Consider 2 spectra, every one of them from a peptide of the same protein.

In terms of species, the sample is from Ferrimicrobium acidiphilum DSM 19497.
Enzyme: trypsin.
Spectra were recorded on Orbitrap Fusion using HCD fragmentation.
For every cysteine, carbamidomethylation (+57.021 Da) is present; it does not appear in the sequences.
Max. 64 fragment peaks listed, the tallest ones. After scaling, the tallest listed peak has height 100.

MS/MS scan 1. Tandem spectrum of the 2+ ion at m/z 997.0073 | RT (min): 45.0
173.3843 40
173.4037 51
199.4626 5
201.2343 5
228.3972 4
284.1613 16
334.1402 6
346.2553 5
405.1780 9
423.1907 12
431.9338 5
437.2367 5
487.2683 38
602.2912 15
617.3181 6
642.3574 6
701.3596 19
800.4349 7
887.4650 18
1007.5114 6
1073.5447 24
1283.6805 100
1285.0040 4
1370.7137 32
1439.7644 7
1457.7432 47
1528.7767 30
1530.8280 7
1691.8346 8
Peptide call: LSTYASSPIWSVVDGPWK
Posterior probability: 0.99
What each peak is:
- y4, 487.2683
- y5, 602.2912
- y6, 701.3596
- y7, 800.4349
- y8, 887.4650
- y9, 1073.5447
- y11, 1283.6805
- y12, 1370.7137
- y13, 1457.7432
- y14, 1528.7767
- y15, 1691.8346
- b3-18, 284.1613
- STYA internal, 423.1907

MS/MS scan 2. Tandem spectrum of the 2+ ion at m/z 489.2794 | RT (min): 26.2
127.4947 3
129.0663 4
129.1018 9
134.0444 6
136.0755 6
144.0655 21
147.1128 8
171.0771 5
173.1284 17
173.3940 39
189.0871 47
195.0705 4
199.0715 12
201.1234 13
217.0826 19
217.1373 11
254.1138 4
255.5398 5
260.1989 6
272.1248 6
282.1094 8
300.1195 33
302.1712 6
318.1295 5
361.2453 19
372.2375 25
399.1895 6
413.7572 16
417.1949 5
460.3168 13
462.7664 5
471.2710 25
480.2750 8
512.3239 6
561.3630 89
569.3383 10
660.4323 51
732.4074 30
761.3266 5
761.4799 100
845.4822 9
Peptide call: DTTVTVTLK
Posterior probability: 0.99
What each peak is:
- y1, 147.1128
- y2, 260.1989
- y3, 361.2453
- y4, 460.3168
- y5, 561.3630
- y6, 660.4323
- y7, 761.4799
- b2, 217.0826
- b3, 318.1295
- b4, 417.1949
- y1-18, 129.1018
- y7-18^2+, 372.2375
- b2-18, 199.0715
- b3-18, 300.1195
- b4-18, 399.1895
- a2, 189.0871
- parent-18^2+, 480.2750
- TV-28 internal, 173.1284
- TV internal, 201.1234
- TTV internal, 302.1712

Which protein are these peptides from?
Bacterial extracellular solute-binding protein (FEAC_09250, A0A0D8FVB3).

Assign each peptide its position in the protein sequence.
DTTVTVTLK (109-117), LSTYASSPIWSVVDGPWK (236-253).

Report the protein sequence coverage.
4% (27 of 612 residues).